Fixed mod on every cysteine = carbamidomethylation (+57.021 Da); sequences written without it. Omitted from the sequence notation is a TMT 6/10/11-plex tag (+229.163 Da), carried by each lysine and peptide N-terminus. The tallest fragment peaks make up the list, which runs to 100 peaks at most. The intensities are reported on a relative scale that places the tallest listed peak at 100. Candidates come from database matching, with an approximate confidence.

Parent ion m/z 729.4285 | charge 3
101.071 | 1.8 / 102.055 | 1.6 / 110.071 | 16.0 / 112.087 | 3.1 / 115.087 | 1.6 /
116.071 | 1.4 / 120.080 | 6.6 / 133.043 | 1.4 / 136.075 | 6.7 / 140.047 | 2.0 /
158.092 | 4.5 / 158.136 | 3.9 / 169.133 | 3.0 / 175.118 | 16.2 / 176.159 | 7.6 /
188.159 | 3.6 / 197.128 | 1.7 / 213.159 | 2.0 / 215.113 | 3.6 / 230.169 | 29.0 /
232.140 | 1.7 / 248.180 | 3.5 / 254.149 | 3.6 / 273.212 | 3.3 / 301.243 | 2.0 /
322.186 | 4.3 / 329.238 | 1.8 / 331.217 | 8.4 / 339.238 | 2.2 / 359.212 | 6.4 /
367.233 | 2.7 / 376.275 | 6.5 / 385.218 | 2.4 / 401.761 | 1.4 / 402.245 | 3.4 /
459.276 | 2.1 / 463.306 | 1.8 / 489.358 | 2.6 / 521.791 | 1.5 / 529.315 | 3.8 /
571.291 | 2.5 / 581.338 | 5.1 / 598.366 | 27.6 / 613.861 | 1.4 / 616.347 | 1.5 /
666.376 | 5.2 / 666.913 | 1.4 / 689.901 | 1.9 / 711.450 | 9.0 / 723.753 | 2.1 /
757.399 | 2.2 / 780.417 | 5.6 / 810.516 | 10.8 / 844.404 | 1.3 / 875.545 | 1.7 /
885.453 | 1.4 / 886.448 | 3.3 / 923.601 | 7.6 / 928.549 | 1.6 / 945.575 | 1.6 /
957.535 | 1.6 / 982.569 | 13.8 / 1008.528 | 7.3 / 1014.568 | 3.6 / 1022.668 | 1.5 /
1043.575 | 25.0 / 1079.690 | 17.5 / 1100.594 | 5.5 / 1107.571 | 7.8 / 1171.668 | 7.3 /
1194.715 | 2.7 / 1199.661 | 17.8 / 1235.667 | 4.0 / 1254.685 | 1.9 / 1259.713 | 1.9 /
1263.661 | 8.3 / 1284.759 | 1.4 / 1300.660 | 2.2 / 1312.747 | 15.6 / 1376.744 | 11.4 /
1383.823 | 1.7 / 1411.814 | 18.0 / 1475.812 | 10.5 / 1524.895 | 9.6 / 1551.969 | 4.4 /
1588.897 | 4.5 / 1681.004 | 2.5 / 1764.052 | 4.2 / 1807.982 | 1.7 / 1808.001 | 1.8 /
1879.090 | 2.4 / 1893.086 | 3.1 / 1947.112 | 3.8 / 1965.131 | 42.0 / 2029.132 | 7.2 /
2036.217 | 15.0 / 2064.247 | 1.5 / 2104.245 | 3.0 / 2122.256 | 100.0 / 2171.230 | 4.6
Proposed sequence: EM[Oxidation]EKDGVIVIPVGLGR
Certainty: very high, 99%
Alternative assignments: none
Cleavages seen: 13 of 15
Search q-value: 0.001
Observed mass: 2185.264 Da
Order taken from the database: P11-V12, G13-L14
Peak identities: immonium E at 102.055 | immonium R-NH3 at 112.087 | y_1-NH3 at 158.092 | y_1 at 175.118 | y_2-NH3 at 215.113 | cleaved tag at 230.169 | y_2 at 232.140 | PVG internal at 254.149 | a_1 at 331.217 | b_1 at 359.212 | IPVG internal at 367.233 | y_4-NH3 at 385.218 | y_4 at 402.245 | b_3-CH4SO at 571.291 | y_6-NH3 at 581.338 | y_6 at 598.366 | y_7 at 711.450 | prec-NH3+++ at 723.753 | y_8 at 810.516 | y_9 at 923.601 | b_4-CH4SO at 928.549 | y_10 at 1022.668 | b_5-CH4SO at 1043.575 | y_11 at 1079.690 | b_6-CH4SO at 1100.594 | b_5 at 1107.571 | y_12 at 1194.715 | b_7-CH4SO at 1199.661 | a_7 at 1235.667 | b_7 at 1263.661 | b_8-CH4SO at 1312.747 | b_8 at 1376.744 | b_9-CH4SO at 1411.814 | b_9 at 1475.812 | b_10-CH4SO at 1524.895 | y_13 at 1551.969 | b_10 at 1588.897 | y_14 at 1681.004 | y_15-CH4SO at 1764.052

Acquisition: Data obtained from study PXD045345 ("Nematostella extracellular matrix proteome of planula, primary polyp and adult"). Organism(s): Nematostella vectensis. Protein digestion was performed with trypsin. Acquisition instrument: Q Exactive.